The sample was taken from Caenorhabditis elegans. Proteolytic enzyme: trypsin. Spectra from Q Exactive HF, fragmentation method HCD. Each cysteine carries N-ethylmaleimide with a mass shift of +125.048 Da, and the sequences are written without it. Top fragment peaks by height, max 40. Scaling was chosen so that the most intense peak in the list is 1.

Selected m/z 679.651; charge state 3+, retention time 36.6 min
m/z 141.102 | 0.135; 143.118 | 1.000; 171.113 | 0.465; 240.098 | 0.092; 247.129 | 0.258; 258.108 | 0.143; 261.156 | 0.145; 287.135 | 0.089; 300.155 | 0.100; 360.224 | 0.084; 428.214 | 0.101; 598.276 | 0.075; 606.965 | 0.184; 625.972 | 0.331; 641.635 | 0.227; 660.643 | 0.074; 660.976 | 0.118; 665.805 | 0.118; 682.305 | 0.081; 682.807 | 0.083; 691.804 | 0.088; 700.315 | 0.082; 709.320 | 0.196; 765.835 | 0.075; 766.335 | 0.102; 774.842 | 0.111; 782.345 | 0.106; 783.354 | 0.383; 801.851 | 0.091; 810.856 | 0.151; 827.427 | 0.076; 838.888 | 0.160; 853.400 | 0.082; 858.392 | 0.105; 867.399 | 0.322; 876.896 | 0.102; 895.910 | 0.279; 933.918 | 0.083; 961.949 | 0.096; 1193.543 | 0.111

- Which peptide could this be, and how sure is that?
  AVEQLHEEQEHSMK[GG]ID
Confidence: firm

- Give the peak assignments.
  y2 247.13, y14++ 933.92, b2 171.11, b3 300.16, b4 428.21, b10 1193.54, b11++ 665.81, b12++ 709.32, b13++ 774.84, b14++ 895.91, b12-H2O++ 700.32, b13-H2O++ 765.84, a2 143.12, EQ-H2O internal 240.10, EQ internal 258.11, HSMK[GG] internal 598.28, b13-H2O++ isotope 766.34

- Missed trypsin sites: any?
  Zero missed sites.

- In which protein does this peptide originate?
  Paramyosin (unc-15, P10567), residues 693 to 708.